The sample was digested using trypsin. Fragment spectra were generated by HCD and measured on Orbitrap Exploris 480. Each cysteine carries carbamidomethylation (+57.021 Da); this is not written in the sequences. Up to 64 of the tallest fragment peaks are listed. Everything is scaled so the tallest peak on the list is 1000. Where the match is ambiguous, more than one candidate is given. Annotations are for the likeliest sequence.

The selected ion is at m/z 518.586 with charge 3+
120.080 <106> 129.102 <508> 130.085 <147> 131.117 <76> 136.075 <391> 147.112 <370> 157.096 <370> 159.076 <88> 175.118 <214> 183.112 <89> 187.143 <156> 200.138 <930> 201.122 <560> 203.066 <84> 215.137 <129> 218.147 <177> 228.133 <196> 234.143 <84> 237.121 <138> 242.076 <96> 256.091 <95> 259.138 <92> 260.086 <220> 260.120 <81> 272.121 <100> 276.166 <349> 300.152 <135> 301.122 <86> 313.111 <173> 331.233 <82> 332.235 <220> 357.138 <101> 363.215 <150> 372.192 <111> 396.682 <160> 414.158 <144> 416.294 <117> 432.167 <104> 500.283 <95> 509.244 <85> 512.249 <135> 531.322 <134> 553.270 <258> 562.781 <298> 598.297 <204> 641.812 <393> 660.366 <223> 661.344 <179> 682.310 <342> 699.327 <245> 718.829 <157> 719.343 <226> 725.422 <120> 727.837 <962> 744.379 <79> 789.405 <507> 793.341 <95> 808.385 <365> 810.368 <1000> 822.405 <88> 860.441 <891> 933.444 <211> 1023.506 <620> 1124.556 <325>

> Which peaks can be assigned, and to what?
  129.102 a2
  130.085 y1-NH3
  136.075 immonium Y
  147.112 y1
  157.096 b2
  159.076 int SA
  200.138 y3-NH3(2+)
  203.066 int DS
  242.076 int GDS-H2O
  260.086 int GDS
  272.121 b3
  416.294 y3
  531.322 y4
  562.781 y9(2+)
  598.297 y10(2+)
  641.812 y11(2+)
  660.366 y5
  699.327 y12(2+)
  718.829 y13-H2O(2+)
  727.837 y13(2+)
  789.405 y6
  860.441 y7
  1023.506 y8
  1124.556 y9

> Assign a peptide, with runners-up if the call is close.
* VGDSATYAEEDRIK - 99%

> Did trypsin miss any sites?
No cut occurred after R12, so the count is 1.

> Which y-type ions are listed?
y1, y3, y4, y5, y6, y7, y8, y9, y10, y11, y12 and y13.